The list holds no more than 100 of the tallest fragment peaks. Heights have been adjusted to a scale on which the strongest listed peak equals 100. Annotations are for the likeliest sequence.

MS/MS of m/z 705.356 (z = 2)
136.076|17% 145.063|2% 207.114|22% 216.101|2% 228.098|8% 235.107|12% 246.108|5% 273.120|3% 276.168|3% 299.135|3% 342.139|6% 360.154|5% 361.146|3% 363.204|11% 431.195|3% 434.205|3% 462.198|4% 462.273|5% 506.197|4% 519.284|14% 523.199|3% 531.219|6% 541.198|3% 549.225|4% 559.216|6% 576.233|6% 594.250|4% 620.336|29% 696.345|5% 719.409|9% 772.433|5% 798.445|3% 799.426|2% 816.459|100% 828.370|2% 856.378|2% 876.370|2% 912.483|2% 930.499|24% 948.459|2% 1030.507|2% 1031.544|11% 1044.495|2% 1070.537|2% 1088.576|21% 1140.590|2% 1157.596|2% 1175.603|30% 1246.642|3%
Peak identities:
276.17 → y(2) +TR
363.20 → y(3) +S
462.27 → y(4) +V
519.28 → y(5) +G
620.34 → y(6) +T
719.41 → y(7) +V
816.46 → y(8) +P
930.50 → y(9) +N
1031.54 → y(10) +T
1088.58 → y(11) +G
1175.60 → y(12) +S
1246.64 → y(13) +A
235.11 → b(2) +YA
594.25 → b(6)
948.46 → b(10)
798.45 → y(8)-18
799.43 → y(8)-17
912.48 → y(9)-18
1157.60 → y(12)-18
361.15 → b(4)-18
462.20 → b(5)-18
576.23 → b(6)-18
207.11 → a(2)
696.35 → precursor-18(2+)
228.10 → internal-SGT-18
246.11 → internal-SGT
273.12 → internal-GTN
360.15 → internal-SGTN
136.08 → immonium Y
Call: YASGTNPVTGVSTR - 99%
Matched intensity: 86%; Bonds covered: 12 of 13; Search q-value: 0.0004; Protein: Thylakoid lumenal protein TL20.3, chloroplastic isoform X1 (LOC101495070, A0A1S2YXU1); Protein positions: 211-224; Measured neutral mass: 1408.697 Da; Residues the ladder does not order: T13-R14

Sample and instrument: The specimen is from Cicer arietinum. Enzyme used for proteolysis: trypsin. The measurements were made on TripleTOF 6600.